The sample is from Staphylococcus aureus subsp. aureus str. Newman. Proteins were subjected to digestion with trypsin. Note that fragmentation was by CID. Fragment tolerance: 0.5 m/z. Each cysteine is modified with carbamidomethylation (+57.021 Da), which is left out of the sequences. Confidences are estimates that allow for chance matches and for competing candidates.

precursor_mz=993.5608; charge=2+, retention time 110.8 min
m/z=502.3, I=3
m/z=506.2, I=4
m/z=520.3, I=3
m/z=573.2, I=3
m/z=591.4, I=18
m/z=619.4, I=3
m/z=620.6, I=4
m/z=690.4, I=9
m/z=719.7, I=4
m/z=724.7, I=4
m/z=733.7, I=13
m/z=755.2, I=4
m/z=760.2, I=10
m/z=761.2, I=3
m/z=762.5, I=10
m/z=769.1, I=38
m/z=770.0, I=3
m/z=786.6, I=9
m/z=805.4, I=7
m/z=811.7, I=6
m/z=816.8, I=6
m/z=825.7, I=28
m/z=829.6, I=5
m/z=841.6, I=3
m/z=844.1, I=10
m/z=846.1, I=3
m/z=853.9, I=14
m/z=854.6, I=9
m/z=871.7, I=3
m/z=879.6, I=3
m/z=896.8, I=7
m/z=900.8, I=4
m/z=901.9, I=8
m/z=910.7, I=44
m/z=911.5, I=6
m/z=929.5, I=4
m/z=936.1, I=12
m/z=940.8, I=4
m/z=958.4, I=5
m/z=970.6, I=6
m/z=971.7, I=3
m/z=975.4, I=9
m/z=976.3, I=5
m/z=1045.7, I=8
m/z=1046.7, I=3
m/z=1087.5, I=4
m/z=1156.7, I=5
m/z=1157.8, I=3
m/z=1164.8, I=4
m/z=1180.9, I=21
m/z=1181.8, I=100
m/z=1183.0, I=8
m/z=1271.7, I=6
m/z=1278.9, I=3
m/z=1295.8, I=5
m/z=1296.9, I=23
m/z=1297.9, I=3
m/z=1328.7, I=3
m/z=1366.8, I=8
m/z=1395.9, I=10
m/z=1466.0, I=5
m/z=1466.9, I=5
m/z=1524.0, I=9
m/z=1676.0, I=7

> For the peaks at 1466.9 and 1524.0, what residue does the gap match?
The step is 57.1; glycine (G) has residue mass 57.0 and matches it.

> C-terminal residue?
Residue: lysine (K).

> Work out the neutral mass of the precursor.
With 1.00728 as the proton mass, (m/z − 1.00728) × 2 = 1985.107 Da.

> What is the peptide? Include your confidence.
DALYGAVDPNAIR[Label:13C(6)15N(4)]PLVVGK[Label:13C(6)15N(2)], 99%

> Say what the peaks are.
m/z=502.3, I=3 b5-H2O
m/z=506.2, I=4 ?
m/z=520.3, I=3 b5
m/z=573.2, I=3 b6-H2O
m/z=591.4, I=18 b6
m/z=619.4, I=3 ?
m/z=620.6, I=4 y6
m/z=690.4, I=9 b7
m/z=719.7, I=4 ?
m/z=724.7, I=4 ?
m/z=733.7, I=13 ?
m/z=755.2, I=4 ?
m/z=760.2, I=10 ?
m/z=761.2, I=3 ?
m/z=762.5, I=10 y15++
m/z=769.1, I=38 ?
m/z=770.0, I=3 ?
m/z=786.6, I=9 y7
m/z=805.4, I=7 b8
m/z=811.7, I=6 ?
m/z=816.8, I=6 ?
m/z=825.7, I=28 ?
m/z=829.6, I=5 ?
m/z=841.6, I=3 ?
m/z=844.1, I=10 y16++
m/z=846.1, I=3 ?
m/z=853.9, I=14 ?
m/z=854.6, I=9 ?
m/z=871.7, I=3 ?
m/z=879.6, I=3 ?
m/z=896.8, I=7 ?
m/z=900.8, I=4 y17++
m/z=901.9, I=8 ?
m/z=910.7, I=44 ?
m/z=911.5, I=6 ?
m/z=929.5, I=4 ?
m/z=936.1, I=12 y18++
m/z=940.8, I=4 ?
m/z=958.4, I=5 ?
m/z=970.6, I=6 ?
m/z=971.7, I=3 ?
m/z=975.4, I=9 ?
m/z=976.3, I=5 ?
m/z=1045.7, I=8 ?
m/z=1046.7, I=3 ?
m/z=1087.5, I=4 b11
m/z=1156.7, I=5 ?
m/z=1157.8, I=3 ?
m/z=1164.8, I=4 y11-NH3
m/z=1180.9, I=21 ?
m/z=1181.8, I=100 y11
m/z=1183.0, I=8 y11 13C
m/z=1271.7, I=6 ?
m/z=1278.9, I=3 y12-H2O
m/z=1295.8, I=5 ?
m/z=1296.9, I=23 y12
m/z=1297.9, I=3 y12 13C
m/z=1328.7, I=3 ?
m/z=1366.8, I=8 b13
m/z=1395.9, I=10 y13
m/z=1466.0, I=5 ?
m/z=1466.9, I=5 y14
m/z=1524.0, I=9 y15
m/z=1676.0, I=7 b16

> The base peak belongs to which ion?
The annotation at m/z 1181.8 is y11, which stands for the last 11 residues (PNAIRPLVVGK), charge 1+.

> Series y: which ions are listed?
y6, y7, y11, y12, y13, y14, y15, y16, y17 and y18.

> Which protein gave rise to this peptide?
Amidophosphoribosyltransferase (purF, P65831), residues 176 to 194.